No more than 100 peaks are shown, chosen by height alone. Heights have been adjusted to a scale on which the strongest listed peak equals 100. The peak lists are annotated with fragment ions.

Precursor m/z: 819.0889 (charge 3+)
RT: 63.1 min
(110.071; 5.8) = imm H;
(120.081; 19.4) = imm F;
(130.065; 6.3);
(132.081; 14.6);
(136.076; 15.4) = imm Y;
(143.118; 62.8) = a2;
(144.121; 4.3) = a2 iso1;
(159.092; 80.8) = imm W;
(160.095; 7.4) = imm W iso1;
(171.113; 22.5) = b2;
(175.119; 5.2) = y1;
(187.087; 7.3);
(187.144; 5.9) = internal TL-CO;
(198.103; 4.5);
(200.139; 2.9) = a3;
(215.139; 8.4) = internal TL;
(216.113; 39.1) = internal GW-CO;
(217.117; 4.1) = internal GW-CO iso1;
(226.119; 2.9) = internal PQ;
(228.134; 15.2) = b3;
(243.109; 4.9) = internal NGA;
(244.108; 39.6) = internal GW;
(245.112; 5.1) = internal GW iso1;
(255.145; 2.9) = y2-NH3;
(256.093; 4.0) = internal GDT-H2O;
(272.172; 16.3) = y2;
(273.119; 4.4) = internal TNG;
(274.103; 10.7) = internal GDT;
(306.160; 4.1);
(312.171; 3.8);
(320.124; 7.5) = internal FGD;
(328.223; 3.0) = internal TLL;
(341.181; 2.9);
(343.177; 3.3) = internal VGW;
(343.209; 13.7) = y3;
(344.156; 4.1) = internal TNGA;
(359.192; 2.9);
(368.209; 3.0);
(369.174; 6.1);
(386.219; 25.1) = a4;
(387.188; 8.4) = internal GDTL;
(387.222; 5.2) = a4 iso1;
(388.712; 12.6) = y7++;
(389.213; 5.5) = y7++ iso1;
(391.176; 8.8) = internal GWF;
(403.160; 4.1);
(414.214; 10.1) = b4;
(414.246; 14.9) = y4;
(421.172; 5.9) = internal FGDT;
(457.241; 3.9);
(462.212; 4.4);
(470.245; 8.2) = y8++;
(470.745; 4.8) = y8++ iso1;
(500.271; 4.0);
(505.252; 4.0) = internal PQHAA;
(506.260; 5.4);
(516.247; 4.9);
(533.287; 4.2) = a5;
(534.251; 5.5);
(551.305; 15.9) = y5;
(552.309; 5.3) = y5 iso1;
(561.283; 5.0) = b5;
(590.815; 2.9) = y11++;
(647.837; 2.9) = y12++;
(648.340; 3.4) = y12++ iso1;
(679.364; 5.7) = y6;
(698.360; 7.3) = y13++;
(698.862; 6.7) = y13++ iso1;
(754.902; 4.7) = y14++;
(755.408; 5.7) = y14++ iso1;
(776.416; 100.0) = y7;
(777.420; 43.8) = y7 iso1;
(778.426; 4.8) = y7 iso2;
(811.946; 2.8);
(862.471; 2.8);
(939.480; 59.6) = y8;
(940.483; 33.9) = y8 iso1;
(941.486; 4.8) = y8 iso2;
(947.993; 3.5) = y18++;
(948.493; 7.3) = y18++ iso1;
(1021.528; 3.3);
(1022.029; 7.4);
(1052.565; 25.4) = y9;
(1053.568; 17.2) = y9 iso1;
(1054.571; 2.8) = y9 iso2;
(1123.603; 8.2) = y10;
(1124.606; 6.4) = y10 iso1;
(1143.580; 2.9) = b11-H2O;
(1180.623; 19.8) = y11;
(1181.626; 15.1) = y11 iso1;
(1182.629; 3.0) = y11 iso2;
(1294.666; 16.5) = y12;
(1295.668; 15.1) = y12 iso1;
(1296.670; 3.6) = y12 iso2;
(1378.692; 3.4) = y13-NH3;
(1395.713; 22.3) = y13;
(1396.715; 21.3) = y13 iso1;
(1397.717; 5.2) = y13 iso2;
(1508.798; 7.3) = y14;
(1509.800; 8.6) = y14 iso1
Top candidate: AVGWFGDTLLTNGAIYPQHAAPR
Conf.: 0.99
Alternative assignments: none found
Elemental formula: C113H167N31O31
Share of listed intensity explained: 91%
Cleavages seen: 18 of 22
Neutral mass: 2454.245 Da
Specificity: one end was not made by the enzyme
Residues whose order the peaks leave open: A1-V2, G6-L9

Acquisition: Cleavage enzyme: trypsin. Precursor fragmentation: HCD.